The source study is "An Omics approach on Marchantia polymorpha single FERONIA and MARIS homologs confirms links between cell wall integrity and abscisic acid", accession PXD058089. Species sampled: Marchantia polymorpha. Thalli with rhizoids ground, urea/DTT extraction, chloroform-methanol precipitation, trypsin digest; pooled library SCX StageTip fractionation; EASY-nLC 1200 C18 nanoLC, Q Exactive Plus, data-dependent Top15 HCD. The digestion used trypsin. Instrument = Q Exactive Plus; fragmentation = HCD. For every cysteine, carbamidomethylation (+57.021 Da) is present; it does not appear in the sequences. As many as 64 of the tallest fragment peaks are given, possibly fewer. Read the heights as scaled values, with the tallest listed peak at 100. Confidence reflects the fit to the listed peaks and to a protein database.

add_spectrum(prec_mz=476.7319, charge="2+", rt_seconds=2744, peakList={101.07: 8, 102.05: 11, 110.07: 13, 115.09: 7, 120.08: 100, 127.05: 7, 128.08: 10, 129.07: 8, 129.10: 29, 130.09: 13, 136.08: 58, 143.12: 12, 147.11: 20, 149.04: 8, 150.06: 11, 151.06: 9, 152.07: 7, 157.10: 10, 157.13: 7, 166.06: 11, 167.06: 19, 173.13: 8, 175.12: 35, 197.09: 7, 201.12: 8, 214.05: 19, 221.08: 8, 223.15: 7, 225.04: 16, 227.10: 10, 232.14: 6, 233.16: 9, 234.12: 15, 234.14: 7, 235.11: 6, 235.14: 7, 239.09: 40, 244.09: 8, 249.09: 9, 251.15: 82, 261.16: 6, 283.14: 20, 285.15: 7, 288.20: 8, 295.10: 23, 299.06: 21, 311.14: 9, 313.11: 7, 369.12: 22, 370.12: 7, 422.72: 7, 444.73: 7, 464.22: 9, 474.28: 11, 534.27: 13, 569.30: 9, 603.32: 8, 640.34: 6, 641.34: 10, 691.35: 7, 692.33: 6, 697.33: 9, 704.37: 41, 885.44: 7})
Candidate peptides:
1. TM[Oxidation]TEWLR: 0.90
Elemental formula: C41H65N11O13S
Theoretical neutral mass: 951.4484 Da
Mass error: +0.9 ppm
Explained intensity: 14%
Order taken from the database: T1-M2
Explained peaks: 102.05 immonium E; 175.12 y1+; 249.09 b2+; 288.20 y2+; 444.73 precursor-CH4SO++; 474.28 y3+; 603.32 y4+; 704.37 y5+